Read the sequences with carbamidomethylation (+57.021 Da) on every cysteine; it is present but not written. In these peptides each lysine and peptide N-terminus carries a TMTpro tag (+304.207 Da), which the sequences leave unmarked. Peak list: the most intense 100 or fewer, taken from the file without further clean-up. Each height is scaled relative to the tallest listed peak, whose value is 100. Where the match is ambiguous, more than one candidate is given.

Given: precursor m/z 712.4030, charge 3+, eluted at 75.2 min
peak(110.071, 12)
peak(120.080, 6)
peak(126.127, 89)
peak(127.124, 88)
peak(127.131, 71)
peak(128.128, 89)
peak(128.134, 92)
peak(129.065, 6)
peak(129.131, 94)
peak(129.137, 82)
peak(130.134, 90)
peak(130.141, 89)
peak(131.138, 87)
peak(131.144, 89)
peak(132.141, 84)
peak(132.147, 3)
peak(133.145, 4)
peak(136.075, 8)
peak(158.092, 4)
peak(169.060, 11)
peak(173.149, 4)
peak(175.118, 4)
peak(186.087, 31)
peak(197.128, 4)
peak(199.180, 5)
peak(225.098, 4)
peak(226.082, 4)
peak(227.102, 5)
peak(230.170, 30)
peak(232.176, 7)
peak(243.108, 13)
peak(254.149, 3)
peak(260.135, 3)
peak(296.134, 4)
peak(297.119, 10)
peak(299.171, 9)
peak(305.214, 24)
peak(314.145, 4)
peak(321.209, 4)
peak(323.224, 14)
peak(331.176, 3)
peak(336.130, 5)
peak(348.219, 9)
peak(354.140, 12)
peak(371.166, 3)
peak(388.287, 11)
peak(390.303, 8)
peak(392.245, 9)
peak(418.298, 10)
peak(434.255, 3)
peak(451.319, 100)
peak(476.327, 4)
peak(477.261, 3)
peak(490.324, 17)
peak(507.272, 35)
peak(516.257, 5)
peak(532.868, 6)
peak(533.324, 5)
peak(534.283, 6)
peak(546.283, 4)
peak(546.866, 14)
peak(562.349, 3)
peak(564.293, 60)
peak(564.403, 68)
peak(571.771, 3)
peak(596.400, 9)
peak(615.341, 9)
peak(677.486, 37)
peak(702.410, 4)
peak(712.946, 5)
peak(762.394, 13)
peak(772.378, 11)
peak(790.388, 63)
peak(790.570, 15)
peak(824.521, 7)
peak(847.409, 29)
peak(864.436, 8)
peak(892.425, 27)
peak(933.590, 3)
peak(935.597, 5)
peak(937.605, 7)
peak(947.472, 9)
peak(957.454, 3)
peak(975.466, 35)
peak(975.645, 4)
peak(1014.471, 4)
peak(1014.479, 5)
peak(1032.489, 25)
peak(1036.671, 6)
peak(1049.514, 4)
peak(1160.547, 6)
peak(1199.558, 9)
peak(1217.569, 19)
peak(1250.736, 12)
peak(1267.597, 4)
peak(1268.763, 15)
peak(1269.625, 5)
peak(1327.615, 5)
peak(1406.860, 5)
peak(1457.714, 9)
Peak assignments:
451.319: y1 +K
564.403: y2 +I
677.486: y3 +L
790.570: y4 +L
975.645: y6 +GQ
392.245: b1 +S
507.272: b2 +D
564.293: b3 +G
790.388: b5 +PE
847.409: b6 +G
975.466: b7 +Q
1032.489: b8 +G
1160.547: b9 +Q
1217.569: b10 +G
546.283: b3-H2O
772.378: b5-H2O
957.454: b7-H2O
1014.479: b8-H2O
1199.558: b10-H2O
1327.615: b11-H2O
762.394: a5
947.472: a7
158.092: internal GQ-CO
186.087: internal GQ
227.102: internal PE
243.108: internal GQG
299.171: internal GQL
314.145: internal QGQ
371.166: internal GQGQ
305.214: tag ion
126.127: tag reporter
127.124: tag reporter
127.131: tag reporter
128.128: tag reporter
128.134: tag reporter
129.131: tag reporter
129.137: tag reporter
130.134: tag reporter
130.141: tag reporter
131.138: tag reporter
131.144: tag reporter
132.141: tag reporter
132.147: tag reporter
133.145: tag reporter
Peptide matches: {"SDGPEGQGQGQLLIK": 0.99}
Elemental formula: C80[13C]14H157N21[15N]4O30
Share of listed intensity explained: 80%
Backbone bonds with an ion: 13 of 14
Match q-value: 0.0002
Protein: Nucleoporin NUP188 (Nup188, Q6ZQH8)
Protein positions: 798-812
Species: Mus musculus
Precursor neutral mass: 2134.187 Da

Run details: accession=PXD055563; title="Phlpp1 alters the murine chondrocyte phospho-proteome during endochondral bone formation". The sample was prepared from Mus musculus. The sample: material: chondrocytes; extract: total protein (unenriched); fraction: 01. Digestion: trypsin. Spectrometer: Orbitrap Fusion Lumos.